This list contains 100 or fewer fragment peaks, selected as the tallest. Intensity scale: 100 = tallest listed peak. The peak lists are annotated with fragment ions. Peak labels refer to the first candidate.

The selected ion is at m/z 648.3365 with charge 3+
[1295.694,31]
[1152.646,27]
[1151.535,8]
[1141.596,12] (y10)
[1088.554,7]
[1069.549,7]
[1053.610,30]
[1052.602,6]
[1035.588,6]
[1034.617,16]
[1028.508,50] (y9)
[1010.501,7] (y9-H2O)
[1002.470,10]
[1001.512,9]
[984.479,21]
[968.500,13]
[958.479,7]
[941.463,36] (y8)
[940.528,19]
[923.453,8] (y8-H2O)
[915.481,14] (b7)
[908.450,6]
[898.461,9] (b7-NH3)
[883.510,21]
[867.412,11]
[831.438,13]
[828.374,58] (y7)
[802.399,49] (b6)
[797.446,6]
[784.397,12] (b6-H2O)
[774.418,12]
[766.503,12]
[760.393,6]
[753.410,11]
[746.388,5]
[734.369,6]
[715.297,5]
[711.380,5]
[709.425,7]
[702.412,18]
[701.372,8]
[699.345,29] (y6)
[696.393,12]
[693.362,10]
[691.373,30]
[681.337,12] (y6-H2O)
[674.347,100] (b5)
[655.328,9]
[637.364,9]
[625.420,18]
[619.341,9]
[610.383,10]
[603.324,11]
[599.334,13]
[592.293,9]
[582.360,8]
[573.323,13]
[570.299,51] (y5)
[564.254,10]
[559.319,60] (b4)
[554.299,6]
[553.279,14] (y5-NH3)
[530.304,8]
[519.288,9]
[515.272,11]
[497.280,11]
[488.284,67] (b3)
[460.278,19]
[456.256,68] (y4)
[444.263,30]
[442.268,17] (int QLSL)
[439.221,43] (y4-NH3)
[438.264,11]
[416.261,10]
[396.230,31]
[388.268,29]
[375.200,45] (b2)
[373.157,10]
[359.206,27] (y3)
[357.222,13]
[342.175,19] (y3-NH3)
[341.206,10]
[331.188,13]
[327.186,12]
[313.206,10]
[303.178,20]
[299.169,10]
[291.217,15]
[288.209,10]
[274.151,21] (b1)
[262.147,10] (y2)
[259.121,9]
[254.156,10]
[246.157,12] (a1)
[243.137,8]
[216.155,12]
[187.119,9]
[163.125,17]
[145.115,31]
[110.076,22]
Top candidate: [iTRAQ4plex]-ETLADQLSLEENPPSR, very strong
Theoretical neutral mass: 1941.9765 Da; Precursor mass error: +5.7 ppm; Bond coverage: 14 of 15; Source protein: Diaminopimelate decarboxylase (lysA, A0A2W1KF01); Position in protein: 400-415; Protein's organism: Acidithiobacillus ferrooxidans; Observed mass: 1941.988 Da; Order not fixed by the main ion series: S15-R16

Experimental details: Source species: Acidithiobacillus ferrooxidans ATCC 53993. The study asks how the biomining acidophile Acidithiobacillus ferrooxidans ATCC 53993 copes with high cadmium concentrations. Cells grown without cadmium, cells adapted to 100 mM CdSO4 and cells given a 60 min shock in 75 mM CdSO4 were compared by iTRAQ 4-plex quantitative proteomics. The three labelled samples were pooled into one mix, which was injected three times as technical replicates. Experimental condition: strain: ATCC 53993; material: cells; itraq mix: control (114), adapted to 100 mM CdSO4 (115), 60 min shock in 75 mM CdSO4 (116). Protease: trypsin. Measured on TripleTOF 5600.